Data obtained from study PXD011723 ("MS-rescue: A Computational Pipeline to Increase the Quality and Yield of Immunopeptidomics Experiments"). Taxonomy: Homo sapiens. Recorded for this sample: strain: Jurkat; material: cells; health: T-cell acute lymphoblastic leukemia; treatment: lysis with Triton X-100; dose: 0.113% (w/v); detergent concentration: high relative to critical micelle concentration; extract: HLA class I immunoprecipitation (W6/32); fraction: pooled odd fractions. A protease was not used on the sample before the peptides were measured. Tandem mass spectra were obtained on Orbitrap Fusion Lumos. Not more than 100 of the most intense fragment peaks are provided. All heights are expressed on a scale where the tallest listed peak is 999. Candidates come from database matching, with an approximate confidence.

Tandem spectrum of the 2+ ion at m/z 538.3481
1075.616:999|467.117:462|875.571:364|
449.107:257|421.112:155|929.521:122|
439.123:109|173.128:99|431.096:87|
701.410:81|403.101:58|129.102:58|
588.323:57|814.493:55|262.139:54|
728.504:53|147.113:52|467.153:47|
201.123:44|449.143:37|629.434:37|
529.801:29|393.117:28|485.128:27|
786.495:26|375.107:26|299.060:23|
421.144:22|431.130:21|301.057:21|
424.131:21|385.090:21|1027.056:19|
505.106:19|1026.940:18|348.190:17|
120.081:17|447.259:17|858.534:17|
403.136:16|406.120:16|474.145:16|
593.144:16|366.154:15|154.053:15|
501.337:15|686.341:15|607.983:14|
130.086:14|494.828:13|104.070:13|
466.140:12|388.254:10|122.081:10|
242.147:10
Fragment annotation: 120.081: imm F | 129.102: y1-H2O | 130.086: y1-NH3 | 147.113: y1 | 173.128: a2 | 201.123: b2 | 348.190: b3 | 388.254: y3 | 447.259: b4 | 494.828: y8^2 | 501.337: y4 | 629.434: y5 | 728.504: y6 | 858.534: y7-NH3 | 875.571: y7
Ranking:
1) SIFVKILQK (almost certain)
Modified residues: none; Formula: C52H90N12O12; Explained intensity: 21%; Source protein: Nuclear pore complex protein Nup133 (NUP133, Q8WUM0); Position in protein: 1099-1107; Taxon: Homo sapiens